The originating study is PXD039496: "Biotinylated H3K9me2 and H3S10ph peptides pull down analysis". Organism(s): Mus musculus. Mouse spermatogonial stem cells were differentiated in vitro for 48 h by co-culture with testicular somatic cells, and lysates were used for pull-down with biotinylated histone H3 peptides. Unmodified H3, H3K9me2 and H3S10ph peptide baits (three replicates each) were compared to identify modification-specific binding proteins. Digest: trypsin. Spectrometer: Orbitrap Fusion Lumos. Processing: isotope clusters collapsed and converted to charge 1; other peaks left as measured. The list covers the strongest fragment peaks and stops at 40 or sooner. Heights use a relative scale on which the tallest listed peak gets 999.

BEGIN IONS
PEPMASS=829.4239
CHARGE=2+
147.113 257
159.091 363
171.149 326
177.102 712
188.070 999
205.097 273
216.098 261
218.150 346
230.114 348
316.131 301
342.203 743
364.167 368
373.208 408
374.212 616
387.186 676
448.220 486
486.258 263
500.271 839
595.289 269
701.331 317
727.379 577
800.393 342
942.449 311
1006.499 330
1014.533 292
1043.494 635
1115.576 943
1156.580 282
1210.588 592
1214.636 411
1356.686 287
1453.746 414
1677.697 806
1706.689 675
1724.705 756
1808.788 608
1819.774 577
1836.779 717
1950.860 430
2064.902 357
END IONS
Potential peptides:
1) (+57.02)-FPSLLTHNENMVAK (80%)
Peak annotations:
- a1, 177.102
- y9, 1043.494
- b10, 1210.588
- y13^2, 727.379
- y13, 1453.746
- y2, 218.150
- y8, 942.449
- y12, 1356.686
- y10, 1156.580
- b1, 205.097
- y1, 147.113